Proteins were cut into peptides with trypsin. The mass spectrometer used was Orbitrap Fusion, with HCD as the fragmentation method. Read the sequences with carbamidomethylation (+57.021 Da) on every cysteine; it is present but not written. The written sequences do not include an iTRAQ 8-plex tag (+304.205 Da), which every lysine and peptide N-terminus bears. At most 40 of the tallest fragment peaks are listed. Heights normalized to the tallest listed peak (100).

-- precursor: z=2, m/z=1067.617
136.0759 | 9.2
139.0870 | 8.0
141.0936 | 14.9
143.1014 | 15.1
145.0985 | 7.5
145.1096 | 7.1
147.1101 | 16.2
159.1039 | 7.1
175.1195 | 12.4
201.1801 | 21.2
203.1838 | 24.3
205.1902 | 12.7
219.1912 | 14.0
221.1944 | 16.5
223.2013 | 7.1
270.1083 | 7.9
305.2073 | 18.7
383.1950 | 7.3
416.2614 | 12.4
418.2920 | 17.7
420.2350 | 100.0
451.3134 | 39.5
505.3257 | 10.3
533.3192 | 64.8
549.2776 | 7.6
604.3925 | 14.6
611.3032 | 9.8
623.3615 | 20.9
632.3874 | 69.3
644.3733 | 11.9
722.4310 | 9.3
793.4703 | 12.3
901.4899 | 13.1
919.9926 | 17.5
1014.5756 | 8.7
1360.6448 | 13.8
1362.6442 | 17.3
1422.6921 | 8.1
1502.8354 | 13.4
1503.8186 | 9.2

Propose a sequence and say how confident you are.
DIVPGDIVEVAVGDK
P(correct): 99%

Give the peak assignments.
420.2350 [b1], 632.3874 [b3], 533.3192 [b2], 451.3134 [y1], 623.3615 [y3], 604.3925 [a3], 1502.8354 [y12], 901.4899 [b6], 793.4703 [y5], 505.3257 [a2], 611.3032 [internal-PGDIVE], 722.4310 [y4], 1014.5756 [b7], 270.1083 [internal-PGD]

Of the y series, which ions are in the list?
y1, y3, y4, y5 and y12.

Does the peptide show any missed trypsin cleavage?
Missed cleavages: none.

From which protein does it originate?
Sarcoplasmic/endoplasmic reticulum calcium ATPase 3 (ATP2A3, O77696), residues 144 to 158; number of other genes with the same peptide: 9.

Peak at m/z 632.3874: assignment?
Peak m/z 632.3874 -> b3: the first 3 residues (DIV), charge 1+.